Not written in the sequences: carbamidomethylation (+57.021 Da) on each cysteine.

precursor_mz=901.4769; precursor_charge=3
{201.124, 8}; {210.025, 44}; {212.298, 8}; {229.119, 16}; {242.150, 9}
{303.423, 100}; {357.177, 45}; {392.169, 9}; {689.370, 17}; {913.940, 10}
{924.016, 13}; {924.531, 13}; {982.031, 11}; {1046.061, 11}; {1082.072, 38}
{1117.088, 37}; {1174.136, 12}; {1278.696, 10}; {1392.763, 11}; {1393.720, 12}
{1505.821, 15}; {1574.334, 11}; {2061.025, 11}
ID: VEQIAAEDIDLINSQKFVGTWGLR
Confidence in the match: 90%
Elemental formula: C121H192N32O38
Precursor mass error: +0.5 ppm
Share of listed intensity explained: 39%
Backbone bonds with an ion: 9 of 23
Observed mass: 2701.409 Da
Order not shown by the fragments: V1-E2, E7-D8, I9-L11, S14-V18, G19-R24
Labelled peaks:
mz,ion
689.370,y6
1278.696,y11
1392.763,y12
1505.821,y13
924.016,y16++
1046.061,y18++
1117.088,y20++
229.119,b2
357.177,b3
201.124,a2

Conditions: Source organism: Drosophila virilis. The sample: treatment: FLAG-only control pull-down; extract: anti-FLAG affinity purification, on-bead tryptic digest. Cleaved with trypsin. MS/MS on Q Exactive HF, fragmentation by HCD.